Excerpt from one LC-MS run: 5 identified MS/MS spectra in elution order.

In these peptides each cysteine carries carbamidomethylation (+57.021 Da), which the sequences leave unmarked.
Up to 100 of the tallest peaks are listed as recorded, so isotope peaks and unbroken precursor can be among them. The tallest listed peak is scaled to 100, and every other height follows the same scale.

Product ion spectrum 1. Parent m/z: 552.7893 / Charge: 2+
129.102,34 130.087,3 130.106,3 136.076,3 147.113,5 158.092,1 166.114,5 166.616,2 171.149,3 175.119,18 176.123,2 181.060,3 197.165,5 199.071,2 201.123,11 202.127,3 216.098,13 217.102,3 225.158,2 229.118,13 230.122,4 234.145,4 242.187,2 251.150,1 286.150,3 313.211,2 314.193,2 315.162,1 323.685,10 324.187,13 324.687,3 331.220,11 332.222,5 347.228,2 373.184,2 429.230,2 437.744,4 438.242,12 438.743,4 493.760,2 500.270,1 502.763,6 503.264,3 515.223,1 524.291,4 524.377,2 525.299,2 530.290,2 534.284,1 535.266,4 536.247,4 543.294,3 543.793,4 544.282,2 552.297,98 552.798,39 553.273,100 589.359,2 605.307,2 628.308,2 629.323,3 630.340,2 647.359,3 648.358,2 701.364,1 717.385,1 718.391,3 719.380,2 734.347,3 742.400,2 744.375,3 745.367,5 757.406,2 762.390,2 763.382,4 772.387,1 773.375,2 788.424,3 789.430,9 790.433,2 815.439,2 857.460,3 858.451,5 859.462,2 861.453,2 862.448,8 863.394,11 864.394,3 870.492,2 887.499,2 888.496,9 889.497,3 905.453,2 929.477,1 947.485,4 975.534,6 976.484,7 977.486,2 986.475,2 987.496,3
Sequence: KIEEGEMIR (90%)
Chemical formula: C46H81N13O16S | Precursor mass error: -0.4 ppm
Fragment matches: 158.092 [y1-NH3]; 175.119 [y1]; 176.123 [y1 isotope]; 225.158 [b2-NH3]; 242.187 [b2]; 500.270 [b4]; 544.282 [p-NH3 2+]; 605.307 [y5]; 734.347 [y6]; 863.394 [y7]; 864.394 [y7 isotope]; 976.484 [y8]; 977.486 [y8 isotope]

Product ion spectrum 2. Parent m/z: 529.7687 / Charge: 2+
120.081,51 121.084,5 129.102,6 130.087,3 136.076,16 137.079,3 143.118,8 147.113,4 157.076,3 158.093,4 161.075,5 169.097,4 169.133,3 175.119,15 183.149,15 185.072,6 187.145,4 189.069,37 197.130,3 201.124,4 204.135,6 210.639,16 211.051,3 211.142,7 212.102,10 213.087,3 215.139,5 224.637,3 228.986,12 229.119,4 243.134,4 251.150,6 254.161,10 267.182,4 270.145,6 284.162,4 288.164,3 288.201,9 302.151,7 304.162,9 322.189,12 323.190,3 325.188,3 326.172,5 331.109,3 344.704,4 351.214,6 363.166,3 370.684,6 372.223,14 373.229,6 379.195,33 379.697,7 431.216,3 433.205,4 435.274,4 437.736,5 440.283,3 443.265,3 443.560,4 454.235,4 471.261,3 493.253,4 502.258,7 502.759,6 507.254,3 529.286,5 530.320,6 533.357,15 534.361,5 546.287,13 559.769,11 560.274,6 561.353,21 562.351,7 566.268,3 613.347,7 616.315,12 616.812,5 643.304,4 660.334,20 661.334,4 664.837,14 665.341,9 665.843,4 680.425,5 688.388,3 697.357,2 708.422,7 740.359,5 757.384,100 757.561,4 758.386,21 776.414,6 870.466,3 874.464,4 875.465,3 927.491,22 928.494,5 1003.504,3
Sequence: MGLPNLEER (99%)
Chemical formula: C44H75N13O15S | Precursor mass error: +0.2 ppm
Fragment matches: 158.093 [y1-NH3]; 161.075 [a2]; 175.119 [y1]; 189.069 [b2]; 302.151 [b3]; 304.162 [y2]; 325.188 [LPN internal]; 370.684 [y6-NH3 2+]; 379.195 [y6 2+]; 379.697 [y6 2+ isotope]; 433.205 [y3]; 546.287 [y4]; 643.304 [y5-NH3]; 660.334 [y5]; 661.334 [y5 isotope]; 740.359 [y6-NH3]; 757.384 [y6]; 758.386 [y6 isotope]; 870.466 [y7]; 927.491 [y8]; 928.494 [y8 isotope]
Likely co-fragmented peptide: LHALYWDNMAPAGK (3+, m/z 529.60): 147.113 [y1]; 204.135 [y2]; 251.150 [b2]; 322.189 [b3]; 372.223 [y4]; 435.274 [b4]; 443.265 [y5]

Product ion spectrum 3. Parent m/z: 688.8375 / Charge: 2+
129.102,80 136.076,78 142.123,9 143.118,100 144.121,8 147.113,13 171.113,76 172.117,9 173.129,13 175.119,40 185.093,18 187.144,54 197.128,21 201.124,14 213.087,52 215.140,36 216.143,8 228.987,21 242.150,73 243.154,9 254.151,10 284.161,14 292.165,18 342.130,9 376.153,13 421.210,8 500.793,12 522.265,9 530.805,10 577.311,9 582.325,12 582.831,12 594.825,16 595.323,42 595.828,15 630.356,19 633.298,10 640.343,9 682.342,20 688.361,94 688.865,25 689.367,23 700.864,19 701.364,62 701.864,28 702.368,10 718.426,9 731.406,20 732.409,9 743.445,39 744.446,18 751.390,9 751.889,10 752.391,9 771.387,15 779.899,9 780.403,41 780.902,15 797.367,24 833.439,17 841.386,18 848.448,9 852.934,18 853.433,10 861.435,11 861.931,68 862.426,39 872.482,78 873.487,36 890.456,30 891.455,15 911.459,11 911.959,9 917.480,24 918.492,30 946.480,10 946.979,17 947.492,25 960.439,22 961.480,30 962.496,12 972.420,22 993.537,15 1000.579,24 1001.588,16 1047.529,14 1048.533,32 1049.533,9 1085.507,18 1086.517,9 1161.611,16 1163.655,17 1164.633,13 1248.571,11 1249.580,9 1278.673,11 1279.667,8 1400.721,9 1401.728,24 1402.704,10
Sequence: KYLMFGDAFER (90%)
Chemical formula: C64H93N15O17S | Precursor mass error: +0.7 ppm
Fragment matches: 136.076 [Imm-Y]; 175.119 [y1]; 292.165 [b2]; 522.265 [y4]; 841.386 [y7]; 972.420 [y8]; 1085.507 [y9]; 1086.517 [y9 isotope]; 1248.571 [y10]; 1249.580 [y10 isotope]

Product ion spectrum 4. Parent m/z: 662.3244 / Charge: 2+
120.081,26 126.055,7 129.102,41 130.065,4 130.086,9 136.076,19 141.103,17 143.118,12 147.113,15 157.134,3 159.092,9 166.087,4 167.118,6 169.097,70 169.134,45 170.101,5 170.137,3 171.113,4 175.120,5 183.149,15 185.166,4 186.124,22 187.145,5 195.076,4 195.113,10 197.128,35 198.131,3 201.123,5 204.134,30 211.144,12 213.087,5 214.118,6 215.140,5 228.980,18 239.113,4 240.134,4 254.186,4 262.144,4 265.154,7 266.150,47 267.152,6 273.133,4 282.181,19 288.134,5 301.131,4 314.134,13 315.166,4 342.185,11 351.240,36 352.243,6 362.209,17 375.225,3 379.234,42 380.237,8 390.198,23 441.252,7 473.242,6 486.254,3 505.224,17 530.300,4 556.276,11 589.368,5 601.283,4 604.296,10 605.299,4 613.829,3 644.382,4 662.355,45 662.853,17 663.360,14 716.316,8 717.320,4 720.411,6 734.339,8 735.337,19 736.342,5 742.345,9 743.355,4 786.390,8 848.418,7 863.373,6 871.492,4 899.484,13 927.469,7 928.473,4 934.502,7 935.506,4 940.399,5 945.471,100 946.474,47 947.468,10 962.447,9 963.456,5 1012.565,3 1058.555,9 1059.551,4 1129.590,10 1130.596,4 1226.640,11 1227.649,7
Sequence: DLKEDDFVPVF (90%)
Chemical formula: C62H90N12O20 | Precursor mass error: -3.9 ppm
Fragment matches: 120.081 [Imm-F]; 166.087 [y1]; 201.123 [a2]; 265.154 [y2]; 362.209 [y3]; 486.254 [b4]; 601.283 [b5]; 716.316 [b6]; 717.320 [b6 isotope]; 863.373 [b7]; 962.447 [b8]; 963.456 [b8 isotope]

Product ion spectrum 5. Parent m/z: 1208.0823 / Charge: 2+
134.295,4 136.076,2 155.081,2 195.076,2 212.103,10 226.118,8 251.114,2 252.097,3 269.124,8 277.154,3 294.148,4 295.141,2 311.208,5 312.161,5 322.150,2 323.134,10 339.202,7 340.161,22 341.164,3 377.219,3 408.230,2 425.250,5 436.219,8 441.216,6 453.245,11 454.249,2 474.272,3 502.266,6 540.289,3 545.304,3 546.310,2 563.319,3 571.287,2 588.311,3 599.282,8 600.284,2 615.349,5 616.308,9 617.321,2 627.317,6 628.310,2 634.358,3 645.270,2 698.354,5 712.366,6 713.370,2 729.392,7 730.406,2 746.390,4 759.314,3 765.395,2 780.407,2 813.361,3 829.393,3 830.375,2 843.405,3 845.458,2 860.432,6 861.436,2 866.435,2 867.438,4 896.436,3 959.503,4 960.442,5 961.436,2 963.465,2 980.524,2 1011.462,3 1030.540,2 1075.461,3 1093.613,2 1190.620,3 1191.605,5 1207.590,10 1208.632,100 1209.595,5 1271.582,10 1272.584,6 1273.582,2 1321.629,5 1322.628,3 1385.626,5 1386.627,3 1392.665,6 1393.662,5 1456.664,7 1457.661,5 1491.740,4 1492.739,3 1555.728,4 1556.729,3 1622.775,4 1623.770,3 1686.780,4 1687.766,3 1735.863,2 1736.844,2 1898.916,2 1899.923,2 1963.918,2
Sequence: NPGAIYLMVANPVDMMASVFM(+15.99)K (99%)
Chemical formula: C107H171N25O30S4 | Precursor mass error: -0.3 ppm
Fragment matches: 136.076 [Imm-Y]; 155.081 [PG internal]; 195.076 [b2-NH3]; 212.103 [b2]; 226.118 [PGA internal]; 251.114 [b3-H2O]; 252.097 [b3-NH3]; 269.124 [b3]; 277.154 [IY internal]; 294.148 [y2]; 322.150 [b4-H2O]; 323.134 [b4-NH3]; 339.202 [PGAI internal]; 340.161 [b4]; 341.164 [b4 isotope]; 377.219 [y3-CH4SO]; 425.250 [a5]; 436.219 [b5-NH3]; 441.216 [y3]; 453.245 [b5]; 454.249 [b5 isotope]; 502.266 [PGAIY internal]; 540.289 [y4]; 563.319 [y5-CH4SO]; 588.311 [a6]; 599.282 [b6-NH3]; 600.284 [b6-NH3 isotope]; 615.349 [PGAIYL internal]; 616.308 [b6]; 627.317 [y5]; 634.358 [y6-CH4SO]; 645.270 [PVDMMA internal]; 698.354 [y6]; 712.366 [b7-NH3]; 713.370 [b7-NH3 isotope]; 729.392 [b7]; 765.395 [y7-CH4SO]; 829.393 [y7]; 843.405 [b8-NH3]; 860.432 [b8]; 861.436 [b8 isotope]; 896.436 [y8-CH4SO]; 959.503 [b9]; 960.442 [y8]; 1011.462 [y9-CH4SO]; 1030.540 [b10]; 1075.461 [y9]; 1207.590 [y11-CH4SO]; 1271.582 [y11]; 1272.584 [y11 isotope]; 1273.582 [y11 2nd isotope]; 1321.629 [y12-CH4SO]; 1322.628 [y12-CH4SO isotope]; 1385.626 [y12]; 1386.627 [y12 isotope]; 1392.665 [y13-CH4SO]; 1393.662 [y13-CH4SO isotope]; 1456.664 [y13]; 1457.661 [y13 isotope]; 1491.740 [y14-CH4SO]; 1492.739 [y14-CH4SO isotope]; 1555.728 [y14]; 1556.729 [y14 isotope]; 1622.775 [y15-CH4SO]; 1623.770 [y15-CH4SO isotope]; 1686.780 [y15]; 1735.863 [y16-CH4SO]; 1898.916 [y17-CH4SO]; 1899.923 [y17-CH4SO isotope]

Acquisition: Recorded for this sample: organism: Metallosphaera javensis; material: whole cells; treatment: none (host monoculture). Proteins were cut into peptides with trypsin. Instrument: Orbitrap Exploris 480 (fragmentation by HCD).